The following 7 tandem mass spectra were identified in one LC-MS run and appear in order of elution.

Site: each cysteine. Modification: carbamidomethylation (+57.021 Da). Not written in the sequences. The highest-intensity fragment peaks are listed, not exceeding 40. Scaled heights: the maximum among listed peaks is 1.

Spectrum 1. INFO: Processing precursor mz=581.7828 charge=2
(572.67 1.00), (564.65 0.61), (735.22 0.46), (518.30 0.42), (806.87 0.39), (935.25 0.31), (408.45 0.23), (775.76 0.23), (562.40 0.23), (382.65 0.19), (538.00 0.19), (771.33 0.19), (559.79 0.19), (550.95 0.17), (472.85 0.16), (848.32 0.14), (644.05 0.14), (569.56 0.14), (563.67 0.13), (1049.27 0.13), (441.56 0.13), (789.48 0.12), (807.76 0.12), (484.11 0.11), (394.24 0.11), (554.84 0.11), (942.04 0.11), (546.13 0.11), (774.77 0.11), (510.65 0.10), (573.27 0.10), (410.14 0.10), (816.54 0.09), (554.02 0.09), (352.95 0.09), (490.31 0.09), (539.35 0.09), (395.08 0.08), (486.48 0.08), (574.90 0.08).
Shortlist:
  INSLSEEADGK 99%
Error: -0.3 ppm; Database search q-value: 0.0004
Assigned peaks:
(572.67 1.00) "p-H2O++", (564.65 0.61) "?", (735.22 0.46) "y7+", (518.30 0.42) "?", (806.87 0.39) "?", (935.25 0.31) "y9+", (408.45 0.23) "?", (775.76 0.23) "?", (562.40 0.23) "?", (382.65 0.19) "?", (538.00 0.19) "?", (771.33 0.19) "?", (559.79 0.19) "?", (550.95 0.17) "?", (472.85 0.16) "?", (848.32 0.14) "y8+", (644.05 0.14) "b6+", (569.56 0.14) "?", (563.67 0.13) "?", (1049.27 0.13) "y10+", (441.56 0.13) "?", (789.48 0.12) "?", (807.76 0.12) "?", (484.11 0.11) "?", (394.24 0.11) "?", (554.84 0.11) "?", (942.04 0.11) "?", (546.13 0.11) "?", (774.77 0.11) "?", (510.65 0.10) "?", (573.27 0.10) "?", (410.14 0.10) "b4-H2O+", (816.54 0.09) "?", (554.02 0.09) "?", (352.95 0.09) "?", (490.31 0.09) "?", (539.35 0.09) "?", (395.08 0.08) "?", (486.48 0.08) "?", (574.90 0.08) "?".

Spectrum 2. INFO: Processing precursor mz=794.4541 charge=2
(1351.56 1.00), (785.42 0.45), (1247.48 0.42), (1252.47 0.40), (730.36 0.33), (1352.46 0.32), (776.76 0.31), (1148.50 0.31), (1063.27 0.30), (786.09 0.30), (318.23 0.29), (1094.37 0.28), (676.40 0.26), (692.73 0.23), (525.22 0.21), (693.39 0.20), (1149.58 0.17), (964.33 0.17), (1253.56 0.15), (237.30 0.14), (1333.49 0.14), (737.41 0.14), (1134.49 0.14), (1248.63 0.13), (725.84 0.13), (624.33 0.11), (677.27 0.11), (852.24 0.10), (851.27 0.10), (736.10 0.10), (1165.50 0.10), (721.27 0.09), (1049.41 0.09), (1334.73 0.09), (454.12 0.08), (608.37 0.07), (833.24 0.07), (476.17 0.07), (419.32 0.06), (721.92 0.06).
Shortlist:
  HVVSANKDLVALHGK 99%
Error: +2.8 ppm; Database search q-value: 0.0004
Assigned peaks:
(1351.56 1.00) "y13+", (785.42 0.45) "p-H2O++", (1247.48 0.42) "b12+", (1252.47 0.40) "y12+", (730.36 0.33) "?", (1352.46 0.32) "y13+ isotope", (776.76 0.31) "?", (1148.50 0.31) "y11-NH3+", (1063.27 0.30) "b10+", (786.09 0.30) "p-NH3++", (318.23 0.29) "?", (1094.37 0.28) "y10+", (676.40 0.26) "y13++", (692.73 0.23) "b13++", (525.22 0.21) "y5+", (693.39 0.20) "?", (1149.58 0.17) "y11-NH3+ isotope", (964.33 0.17) "b9+", (1253.56 0.15) "y12+ isotope", (237.30 0.14) "?", (1333.49 0.14) "y13-H2O+", (737.41 0.14) "y7+", (1134.49 0.14) "b11+", (1248.63 0.13) "b12+ isotope", (725.84 0.13) "y14++", (624.33 0.11) "y6+", (677.27 0.11) "?", (852.24 0.10) "y8+", (851.27 0.10) "b8+", (736.10 0.10) "b7+", (1165.50 0.10) "y11+", (721.27 0.09) "b14++", (1049.41 0.09) "?", (1334.73 0.09) "?", (454.12 0.08) "y4+", (608.37 0.07) "b6+", (833.24 0.07) "b8-H2O+", (476.17 0.07) "b5-H2O+", (419.32 0.06) "?", (721.92 0.06) "?".

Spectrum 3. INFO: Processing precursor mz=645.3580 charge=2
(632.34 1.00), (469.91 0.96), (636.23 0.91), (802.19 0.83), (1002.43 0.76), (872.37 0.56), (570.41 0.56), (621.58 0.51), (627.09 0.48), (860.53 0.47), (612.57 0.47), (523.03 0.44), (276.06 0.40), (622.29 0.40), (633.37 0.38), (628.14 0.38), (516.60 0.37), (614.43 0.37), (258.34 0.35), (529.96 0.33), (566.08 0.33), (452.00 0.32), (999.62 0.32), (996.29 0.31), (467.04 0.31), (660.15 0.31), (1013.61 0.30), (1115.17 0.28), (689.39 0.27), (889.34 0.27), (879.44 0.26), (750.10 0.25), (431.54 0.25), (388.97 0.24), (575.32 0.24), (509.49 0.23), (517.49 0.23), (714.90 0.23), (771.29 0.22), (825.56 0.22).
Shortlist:
  STVTVGLGDALTR 99%
Error: +2.1 ppm; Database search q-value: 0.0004
Assigned peaks:
(632.34 1.00) "y6+", (469.91 0.96) "?", (636.23 0.91) "p-H2O++", (802.19 0.83) "y8+", (1002.43 0.76) "y10+", (872.37 0.56) "?", (570.41 0.56) "?", (621.58 0.51) "?", (627.09 0.48) "?", (860.53 0.47) "?", (612.57 0.47) "?", (523.03 0.44) "?", (276.06 0.40) "y2+", (622.29 0.40) "?", (633.37 0.38) "y6+ isotope", (628.14 0.38) "?", (516.60 0.37) "?", (614.43 0.37) "?", (258.34 0.35) "?", (529.96 0.33) "?", (566.08 0.33) "?", (452.00 0.32) "?", (999.62 0.32) "?", (996.29 0.31) "?", (467.04 0.31) "?", (660.15 0.31) "?", (1013.61 0.30) "?", (1115.17 0.28) "?", (689.39 0.27) "?", (889.34 0.27) "?", (879.44 0.26) "?", (750.10 0.25) "?", (431.54 0.25) "?", (388.97 0.24) "b4+ or y3+", (575.32 0.24) "y5+", (509.49 0.23) "?", (517.49 0.23) "?", (714.90 0.23) "?", (771.29 0.22) "?", (825.56 0.22) "?".

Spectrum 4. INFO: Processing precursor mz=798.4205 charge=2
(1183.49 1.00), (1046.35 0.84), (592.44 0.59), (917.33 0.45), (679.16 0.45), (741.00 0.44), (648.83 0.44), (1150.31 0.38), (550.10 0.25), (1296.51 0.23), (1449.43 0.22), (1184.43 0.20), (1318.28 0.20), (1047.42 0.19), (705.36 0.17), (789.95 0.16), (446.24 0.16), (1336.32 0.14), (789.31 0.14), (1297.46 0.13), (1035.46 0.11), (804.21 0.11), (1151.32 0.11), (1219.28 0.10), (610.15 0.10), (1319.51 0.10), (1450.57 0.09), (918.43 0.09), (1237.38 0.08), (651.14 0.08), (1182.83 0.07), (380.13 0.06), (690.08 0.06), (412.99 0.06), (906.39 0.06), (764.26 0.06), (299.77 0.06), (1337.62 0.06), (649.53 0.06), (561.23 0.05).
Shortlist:
  DAILHEINEDSVIK 99%
Error: +3.9 ppm; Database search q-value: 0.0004
Assigned peaks:
(1183.49 1.00) "y10+", (1046.35 0.84) "y9+", (592.44 0.59) "y10++", (917.33 0.45) "y8+", (679.16 0.45) "b6+", (741.00 0.44) "y13++", (648.83 0.44) "y11++", (1150.31 0.38) "b10+", (550.10 0.25) "b5+", (1296.51 0.23) "y11+", (1449.43 0.22) "b13+", (1184.43 0.20) "y10+ isotope", (1318.28 0.20) "?", (1047.42 0.19) "y9+ isotope", (705.36 0.17) "y12++", (789.95 0.16) "?", (446.24 0.16) "y4+", (1336.32 0.14) "b12+", (789.31 0.14) "p-H2O++", (1297.46 0.13) "y11+ isotope", (1035.46 0.11) "b9+", (804.21 0.11) "y7+", (1151.32 0.11) "b10+ isotope", (1219.28 0.10) "?", (610.15 0.10) "?", (1319.51 0.10) "?", (1450.57 0.09) "b13+ isotope", (918.43 0.09) "y8+ isotope", (1237.38 0.08) "b11+", (651.14 0.08) "a6+", (1182.83 0.07) "?", (380.13 0.06) "?", (690.08 0.06) "y6+", (412.99 0.06) "b4+", (906.39 0.06) "b8+", (764.26 0.06) "a7+", (299.77 0.06) "?", (1337.62 0.06) "?", (649.53 0.06) "?", (561.23 0.05) "y5+".

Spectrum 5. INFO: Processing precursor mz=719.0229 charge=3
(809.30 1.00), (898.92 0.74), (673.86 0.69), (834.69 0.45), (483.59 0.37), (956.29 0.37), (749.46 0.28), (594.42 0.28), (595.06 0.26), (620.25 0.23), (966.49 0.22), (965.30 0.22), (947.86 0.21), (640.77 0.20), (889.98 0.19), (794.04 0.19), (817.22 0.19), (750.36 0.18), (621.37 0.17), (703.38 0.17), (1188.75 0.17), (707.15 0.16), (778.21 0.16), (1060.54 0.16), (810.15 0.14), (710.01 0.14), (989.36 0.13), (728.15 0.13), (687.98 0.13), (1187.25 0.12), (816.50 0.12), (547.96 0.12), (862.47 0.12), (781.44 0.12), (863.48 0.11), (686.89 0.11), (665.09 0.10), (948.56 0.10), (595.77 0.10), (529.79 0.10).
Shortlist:
  TNTHELIPMENFQIQDPK 90%
Error: +2.5 ppm; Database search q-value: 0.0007
Assigned peaks:
(809.30 1.00) "b7+", (898.92 0.74) "b15++", (673.86 0.69) "y11++", (834.69 0.45) "b14++", (483.59 0.37) "?", (956.29 0.37) "b16++", (749.46 0.28) "?", (594.42 0.28) "?", (595.06 0.26) "?", (620.25 0.23) "?", (966.49 0.22) "?", (965.30 0.22) "?", (947.86 0.21) "?", (640.77 0.20) "b11++", (889.98 0.19) "b15-H2O++", (794.04 0.19) "?", (817.22 0.19) "?", (750.36 0.18) "?", (621.37 0.17) "?", (703.38 0.17) "?", (1188.75 0.17) "?", (707.15 0.16) "?", (778.21 0.16) "?", (1060.54 0.16) "?", (810.15 0.14) "b7+ isotope", (710.01 0.14) "?", (989.36 0.13) "y8+", (728.15 0.13) "?", (687.98 0.13) "?", (1187.25 0.12) "?", (816.50 0.12) "?", (547.96 0.12) "?", (862.47 0.12) "?", (781.44 0.12) "a7+", (863.48 0.11) "?", (686.89 0.11) "?", (665.09 0.10) "?", (948.56 0.10) "?", (595.77 0.10) "?", (529.79 0.10) "?".

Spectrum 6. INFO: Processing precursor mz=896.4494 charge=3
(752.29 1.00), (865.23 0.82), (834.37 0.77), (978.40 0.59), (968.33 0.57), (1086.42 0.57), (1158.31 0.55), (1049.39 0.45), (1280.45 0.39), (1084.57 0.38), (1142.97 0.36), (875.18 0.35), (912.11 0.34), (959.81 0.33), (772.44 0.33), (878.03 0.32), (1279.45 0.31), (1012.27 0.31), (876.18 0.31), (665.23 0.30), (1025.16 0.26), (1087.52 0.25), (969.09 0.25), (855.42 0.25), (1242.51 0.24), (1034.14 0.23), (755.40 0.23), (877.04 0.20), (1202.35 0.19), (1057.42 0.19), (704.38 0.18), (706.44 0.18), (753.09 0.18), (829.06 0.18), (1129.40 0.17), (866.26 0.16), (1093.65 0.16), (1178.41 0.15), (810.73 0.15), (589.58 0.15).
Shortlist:
  ADADFTWEKTDKTEALLSYVQAGK 99%
Error: +5.1 ppm; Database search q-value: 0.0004
Assigned peaks:
(752.29 1.00) "y7+", (865.23 0.82) "y8+", (834.37 0.77) "y22+++", (978.40 0.59) "y9+", (968.33 0.57) "b17++", (1086.42 0.57) "?", (1158.31 0.55) "y20++", (1049.39 0.45) "y10+", (1280.45 0.39) "b11+", (1084.57 0.38) "y19++", (1142.97 0.36) "b20++", (875.18 0.35) "?", (912.11 0.34) "b16++", (959.81 0.33) "?", (772.44 0.33) "y20+++", (878.03 0.32) "?", (1279.45 0.31) "y12+", (1012.27 0.31) "b18++", (876.18 0.31) "?", (665.23 0.30) "y6+", (1025.16 0.26) "?", (1087.52 0.25) "?", (969.09 0.25) "?", (855.42 0.25) "b15++", (1242.51 0.24) "?", (1034.14 0.23) "y18++", (755.40 0.23) "b13++", (877.04 0.20) "?", (1202.35 0.19) "?", (1057.42 0.19) "?", (704.38 0.18) "y13++", (706.44 0.18) "?", (753.09 0.18) "y7+ isotope", (829.06 0.18) "?", (1129.40 0.17) "?", (866.26 0.16) "y8+ isotope", (1093.65 0.16) "b19++", (1178.41 0.15) "y11+", (810.73 0.15) "b14-H2O++ or y21+++", (589.58 0.15) "y11++".

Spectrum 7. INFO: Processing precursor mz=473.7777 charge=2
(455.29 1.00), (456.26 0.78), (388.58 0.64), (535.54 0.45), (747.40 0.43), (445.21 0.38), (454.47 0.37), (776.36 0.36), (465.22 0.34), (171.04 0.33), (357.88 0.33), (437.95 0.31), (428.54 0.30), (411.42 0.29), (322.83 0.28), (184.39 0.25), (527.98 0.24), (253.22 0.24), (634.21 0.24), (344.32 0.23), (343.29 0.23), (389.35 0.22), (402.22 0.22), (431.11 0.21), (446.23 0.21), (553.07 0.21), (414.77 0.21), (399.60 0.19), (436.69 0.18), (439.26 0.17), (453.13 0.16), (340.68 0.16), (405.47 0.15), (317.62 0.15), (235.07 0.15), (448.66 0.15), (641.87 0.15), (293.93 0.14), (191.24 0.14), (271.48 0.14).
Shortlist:
  GLFNLNIR 90%
Error: +1.3 ppm; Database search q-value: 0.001
Assigned peaks:
(455.29 1.00) "?", (456.26 0.78) "?", (388.58 0.64) "y6++", (535.54 0.45) "?", (747.40 0.43) "?", (445.21 0.38) "y7++", (454.47 0.37) "?", (776.36 0.36) "y6+", (465.22 0.34) "?", (171.04 0.33) "b2+", (357.88 0.33) "?", (437.95 0.31) "?", (428.54 0.30) "?", (411.42 0.29) "?", (322.83 0.28) "?", (184.39 0.25) "?", (527.98 0.24) "?", (253.22 0.24) "?", (634.21 0.24) "?", (344.32 0.23) "?", (343.29 0.23) "?", (389.35 0.22) "?", (402.22 0.22) "y3+", (431.11 0.21) "?", (446.23 0.21) "?", (553.07 0.21) "?", (414.77 0.21) "?", (399.60 0.19) "?", (436.69 0.18) "?", (439.26 0.17) "?", (453.13 0.16) "?", (340.68 0.16) "?", (405.47 0.15) "?", (317.62 0.15) "?", (235.07 0.15) "?", (448.66 0.15) "?", (641.87 0.15) "?", (293.93 0.14) "?", (191.24 0.14) "?", (271.48 0.14) "?".

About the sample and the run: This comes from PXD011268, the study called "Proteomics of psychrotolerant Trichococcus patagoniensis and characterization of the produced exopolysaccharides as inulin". Species: Trichococcus patagoniensis. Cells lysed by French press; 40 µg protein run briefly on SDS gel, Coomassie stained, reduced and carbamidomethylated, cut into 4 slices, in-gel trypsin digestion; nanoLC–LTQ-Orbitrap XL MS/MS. The digest was prepared with trypsin. For these spectra the fragmentation method was CID. Expect fragment mass errors of up to 0.5 m/z.